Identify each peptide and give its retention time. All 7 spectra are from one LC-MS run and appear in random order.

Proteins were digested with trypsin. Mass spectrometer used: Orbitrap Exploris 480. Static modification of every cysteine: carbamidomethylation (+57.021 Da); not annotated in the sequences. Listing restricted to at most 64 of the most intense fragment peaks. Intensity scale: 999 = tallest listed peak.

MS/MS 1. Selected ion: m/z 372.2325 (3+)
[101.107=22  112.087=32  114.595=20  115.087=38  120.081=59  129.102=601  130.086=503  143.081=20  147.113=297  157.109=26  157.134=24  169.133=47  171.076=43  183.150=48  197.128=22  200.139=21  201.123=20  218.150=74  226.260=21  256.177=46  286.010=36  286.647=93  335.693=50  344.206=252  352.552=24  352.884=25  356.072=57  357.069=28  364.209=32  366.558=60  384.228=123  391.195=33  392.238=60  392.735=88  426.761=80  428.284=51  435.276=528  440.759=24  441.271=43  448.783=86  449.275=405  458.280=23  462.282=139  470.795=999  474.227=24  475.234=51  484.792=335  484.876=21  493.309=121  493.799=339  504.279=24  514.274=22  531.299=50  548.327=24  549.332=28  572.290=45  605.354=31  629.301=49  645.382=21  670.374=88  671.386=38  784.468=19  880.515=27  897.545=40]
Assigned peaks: y1 at 147.113, y2 at 218.150, y4 at 428.284, b2 at 256.177, b4 at 531.299, b5(2+) at 344.206, b6 at 784.468, b6(2+) at 392.735, b7 at 897.545, b7(2+) at 449.275, b8(2+) at 484.792, y1-18 at 129.102, y1-17 at 130.086, y2-18 at 200.139, y2-17 at 201.123, b2-17(2+) at 120.081, b4-17 at 514.274, b5-17 at 670.374, b5-17(2+) at 335.693, b7-17 at 880.515, b7-17(2+) at 440.759, parent-17(3+) at 366.558, immonium K at 101.107, immonium R-17 at 112.087
Candidates:
1) RVQFRPLAK (very high, 99%)
tR = 10.7 min

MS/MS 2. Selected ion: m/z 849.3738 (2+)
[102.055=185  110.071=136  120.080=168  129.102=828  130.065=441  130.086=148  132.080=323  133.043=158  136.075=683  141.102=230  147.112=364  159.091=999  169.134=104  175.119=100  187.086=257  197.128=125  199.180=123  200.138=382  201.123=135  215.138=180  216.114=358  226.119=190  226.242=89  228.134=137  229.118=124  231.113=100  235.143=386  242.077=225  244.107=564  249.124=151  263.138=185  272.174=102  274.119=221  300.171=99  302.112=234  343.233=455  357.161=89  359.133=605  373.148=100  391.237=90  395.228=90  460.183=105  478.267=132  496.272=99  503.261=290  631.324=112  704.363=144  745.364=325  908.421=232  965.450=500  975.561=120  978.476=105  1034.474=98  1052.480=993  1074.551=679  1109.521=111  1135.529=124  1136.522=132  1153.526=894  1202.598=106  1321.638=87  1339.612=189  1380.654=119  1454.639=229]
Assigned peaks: y1 at 147.112, y3 at 343.233, y4 at 503.261, y5 at 631.324, y6 at 745.364, y7 at 908.421, y8 at 965.450, y9 at 1052.480, y10 at 1153.526, y11 at 1339.612, y12 at 1454.639, b2 at 244.107, b3 at 359.133, y1-18 at 129.102, y1-17 at 130.086, y9-18 at 1034.474, y10-18 at 1135.529, a2 at 216.114, int. PV-28 at 169.134, int. PV at 197.128, int. WD-28 at 274.119, int. WD at 302.112, int. CPV at 357.161, immonium C(cam) at 133.043, immonium Y at 136.075, immonium W at 159.091
Candidates:
1) GWDWTSGYNQCPVK (very high, 99%)
tR = 25.8 min

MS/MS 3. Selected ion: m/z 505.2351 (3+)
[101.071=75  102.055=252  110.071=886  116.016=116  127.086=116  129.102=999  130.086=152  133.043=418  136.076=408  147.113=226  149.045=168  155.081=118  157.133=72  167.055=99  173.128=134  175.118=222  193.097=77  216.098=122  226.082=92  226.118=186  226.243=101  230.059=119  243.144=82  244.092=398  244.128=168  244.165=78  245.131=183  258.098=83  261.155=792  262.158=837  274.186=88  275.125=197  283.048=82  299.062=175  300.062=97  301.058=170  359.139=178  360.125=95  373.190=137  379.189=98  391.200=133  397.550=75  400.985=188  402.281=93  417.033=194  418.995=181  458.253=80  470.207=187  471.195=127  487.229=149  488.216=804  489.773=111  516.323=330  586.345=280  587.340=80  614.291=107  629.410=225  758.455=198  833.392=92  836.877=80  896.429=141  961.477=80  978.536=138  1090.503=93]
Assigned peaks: y1 at 175.118, y2 at 274.186, y3 at 402.281, y4 at 516.323, y5 at 629.410, y6 at 758.455, y8 at 978.536, y8(2+) at 489.773, a1 at 133.043, immonium E at 102.055, immonium Y at 136.076
Candidates:
1) CNNM[Oxidation]GYEINKVR (very high, 99%)
tR = 11.1 min

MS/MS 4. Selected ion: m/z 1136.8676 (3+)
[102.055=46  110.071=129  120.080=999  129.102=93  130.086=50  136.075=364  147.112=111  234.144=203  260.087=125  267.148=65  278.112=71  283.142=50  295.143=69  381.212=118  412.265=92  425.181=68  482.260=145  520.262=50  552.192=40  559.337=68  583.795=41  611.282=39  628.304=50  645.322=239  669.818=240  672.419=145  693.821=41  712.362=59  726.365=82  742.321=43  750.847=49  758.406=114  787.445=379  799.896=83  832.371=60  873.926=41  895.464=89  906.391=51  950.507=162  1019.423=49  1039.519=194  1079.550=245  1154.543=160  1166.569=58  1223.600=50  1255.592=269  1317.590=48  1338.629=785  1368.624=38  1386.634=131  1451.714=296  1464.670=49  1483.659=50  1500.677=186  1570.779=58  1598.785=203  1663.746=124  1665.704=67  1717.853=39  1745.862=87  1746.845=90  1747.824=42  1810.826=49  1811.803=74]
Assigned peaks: y1 at 147.112, y2 at 234.144, y3 at 381.212, y4 at 482.260, y5 at 645.322, y6 at 758.406, y7 at 895.464, y9 at 1039.519, y9(2+) at 520.262, y10 at 1154.543, y11 at 1255.592, y11(2+) at 628.304, y12 at 1386.634, y12(2+) at 693.821, y13 at 1500.677, y13(2+) at 750.847, y14 at 1663.746, y14(2+) at 832.371, y15 at 1810.826, b4 at 412.265, b5 at 559.337, b6 at 672.419, b7 at 787.445, b8 at 950.507, b9 at 1079.550, b10 at 1166.569, b10(2+) at 583.795, b11 at 1223.600, b12 at 1338.629, b12(2+) at 669.818, b13 at 1451.714, b13(2+) at 726.365, b14 at 1598.785, b14(2+) at 799.896, b15 at 1745.862, y1-18 at 129.102, y1-17 at 130.086, y12-18 at 1368.624, y13-17 at 1483.659, y13-17(2+) at 742.321, b2-17(2+) at 120.080, b23-17(2+) at 1317.590, a14 at 1570.779, a15 at 1717.853, int. SGD at 260.087, int. FF-28 at 267.148, int. YN at 278.112, int. FF at 295.143, int. FYN at 425.181, immonium E at 102.055, immonium H at 110.071, immonium Y at 136.075
Candidates:
1) RVGVFLDYESGDIFFYNMTDGSHIYTFSK (very high, 99%)
tR = 30.1 min

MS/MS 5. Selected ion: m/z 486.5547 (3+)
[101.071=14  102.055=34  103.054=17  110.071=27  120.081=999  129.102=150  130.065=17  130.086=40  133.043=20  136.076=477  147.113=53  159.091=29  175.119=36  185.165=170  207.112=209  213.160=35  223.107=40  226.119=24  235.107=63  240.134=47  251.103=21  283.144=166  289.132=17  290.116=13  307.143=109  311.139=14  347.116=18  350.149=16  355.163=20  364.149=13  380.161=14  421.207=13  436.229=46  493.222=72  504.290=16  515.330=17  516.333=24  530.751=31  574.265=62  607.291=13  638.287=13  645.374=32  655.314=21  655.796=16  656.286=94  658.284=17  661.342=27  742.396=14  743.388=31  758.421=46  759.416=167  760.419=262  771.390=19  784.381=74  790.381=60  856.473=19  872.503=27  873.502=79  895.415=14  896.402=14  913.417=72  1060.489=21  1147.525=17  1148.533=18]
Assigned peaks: y1 at 147.113, y2 at 307.143, y3 at 493.222, y4 at 656.286, y5 at 784.381, y6 at 913.417, y7 at 1060.489, y7(2+) at 530.751, y8 at 1147.525, y8(2+) at 574.265, y9(2+) at 655.796, b2 at 311.139, y1-18 at 129.102, y1-17 at 130.086, y2-18 at 289.132, y2-17 at 290.116, y6-18 at 895.415, y6-17 at 896.402, b3-18 at 380.161, a2 at 283.144, int. SF-28 at 207.112, int. YS-28 at 223.107, int. SF at 235.107, int. YS at 251.103, int. WC at 347.116, int. YW at 350.149, int. SFE at 364.149, int. EKY at 421.207, int. EKYW at 607.291, immonium E at 102.055, immonium F at 120.081, immonium C(cam) at 133.043, immonium Y at 136.076, immonium W at 159.091, y8 M+1 at 1148.533
Candidates:
1) FYSFEKYWCK (very high, 99%)
tR = 24.1 min

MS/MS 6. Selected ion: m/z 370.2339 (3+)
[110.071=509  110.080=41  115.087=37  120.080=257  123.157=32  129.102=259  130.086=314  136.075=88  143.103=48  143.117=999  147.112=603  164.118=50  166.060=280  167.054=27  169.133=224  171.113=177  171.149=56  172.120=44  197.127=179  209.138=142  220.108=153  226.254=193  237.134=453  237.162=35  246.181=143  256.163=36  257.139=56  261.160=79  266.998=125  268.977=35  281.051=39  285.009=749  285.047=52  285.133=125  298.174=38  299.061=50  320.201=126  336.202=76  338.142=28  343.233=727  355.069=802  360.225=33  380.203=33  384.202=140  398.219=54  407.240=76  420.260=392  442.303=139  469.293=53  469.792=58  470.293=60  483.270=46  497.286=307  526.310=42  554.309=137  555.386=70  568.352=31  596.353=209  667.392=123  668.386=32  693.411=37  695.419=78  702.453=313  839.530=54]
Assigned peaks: y1 at 147.112, y2 at 246.181, y3 at 343.233, y3(2+) at 172.120, y4 at 442.303, y5 at 555.386, y6 at 702.453, y7(2+) at 420.260, y8(2+) at 469.792, b2 at 171.113, b4 at 407.240, b5 at 554.309, b6 at 667.392, y1-18 at 129.102, y1-17 at 130.086, a2 at 143.117, a5 at 526.310, int. VP-28 at 169.133, int. VP at 197.127, int. VH-28 at 209.138, int. VH at 237.134, int. HF-28 at 257.139, int. FI at 261.160, int. HF at 285.133, int. VVH at 336.202, int. FIV at 360.225, int. VHF at 384.202, int. HFI at 398.219, int. VVHF at 483.270, int. VHFI at 497.286, immonium H at 110.071, immonium F at 120.080, y8(2+) M+1 at 470.293
Candidates:
1) AVVHFIVPVK (very high, 99%)
tR = 20.7 min

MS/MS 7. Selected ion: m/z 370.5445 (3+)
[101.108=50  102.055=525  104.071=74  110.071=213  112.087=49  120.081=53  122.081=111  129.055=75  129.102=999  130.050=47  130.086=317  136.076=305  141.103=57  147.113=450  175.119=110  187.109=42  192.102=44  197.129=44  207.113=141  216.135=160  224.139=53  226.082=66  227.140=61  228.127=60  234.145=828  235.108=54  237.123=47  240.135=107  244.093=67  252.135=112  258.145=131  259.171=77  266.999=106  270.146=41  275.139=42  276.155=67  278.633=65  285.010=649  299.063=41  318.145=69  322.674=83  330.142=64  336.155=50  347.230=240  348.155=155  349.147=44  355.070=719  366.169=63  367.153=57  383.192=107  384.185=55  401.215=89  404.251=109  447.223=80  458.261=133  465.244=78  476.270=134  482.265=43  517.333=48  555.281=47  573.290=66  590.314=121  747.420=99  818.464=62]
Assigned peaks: y1 at 147.113, y2 at 276.155, y3 at 404.251, y4 at 517.333, y4(2+) at 259.171, y6 at 747.420, y7 at 818.464, b8(2+) at 482.265, y1-18 at 129.102, y1-17 at 130.086, y2-18 at 258.145, y7-17(2+) at 401.215, b2-17 at 275.139, b4-17 at 447.223, a1 at 101.108, int. YAT-18 at 318.145, int. YAT at 336.155, immonium E at 102.055, immonium Y at 136.076
Candidates:
1) KYATELKEK (very high, 99%)
tR = 6.6 min